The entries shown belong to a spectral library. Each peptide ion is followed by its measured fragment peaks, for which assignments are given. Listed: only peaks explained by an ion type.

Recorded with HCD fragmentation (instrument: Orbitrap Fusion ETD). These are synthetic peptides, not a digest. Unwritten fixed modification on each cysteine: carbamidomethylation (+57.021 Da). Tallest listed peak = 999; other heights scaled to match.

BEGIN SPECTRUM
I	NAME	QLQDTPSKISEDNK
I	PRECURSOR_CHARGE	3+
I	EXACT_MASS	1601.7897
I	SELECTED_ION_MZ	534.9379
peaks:
101.071   200 a1
129.102   483 y1-H2O
130.086   70 y1-NH3
147.113   119 y1
185.092   33 internal PS
189.087   40 internal DT-CO
214.155   265 a2
216.135   36 internal SK
217.082   62 internal DT
224.140   110 b2-H2O
225.123   171 b2-NH3
242.150   135 b2
244.093   82 internal QD
244.128   78 y2-NH3
261.156   547 y2
313.187   200 internal PSK
327.131   35 internal QDT-H2O
345.145   44 internal QDT
352.198   57 b3-H2O
376.183   97 y3
417.221   60 y7++
426.272   33 internal PSKI
460.736   54 y8++
467.225   196 b4-H2O
497.270   70 b9-H2O++
500.261   49 y9-H2O++
500.755   65 y9-NH3++
509.264   785 y9++
528.934   999 p-H2O+++
550.781   59 y10-H2O++
551.276   67 y10-NH3++
559.788   429 y10++
568.273   134 b5-H2O
569.261   120 b5-NH3
592.257   517 y5
608.297   180 y11-H2O++
617.301   380 y11++
642.341   37 internal PSKISE
662.822   198 b12-H2O++
672.326   171 y12-H2O++
672.819   633 y12-NH3++
681.330   277 y12++
705.342   349 y6
737.872   99 y13++
752.361   117 b7-H2O
833.435   80 y7
880.445   47 b8-H2O
920.467   86 y8
1000.496   35 y9-NH3
1017.517   148 y9
END SPECTRUM
Confidence: firm, 99%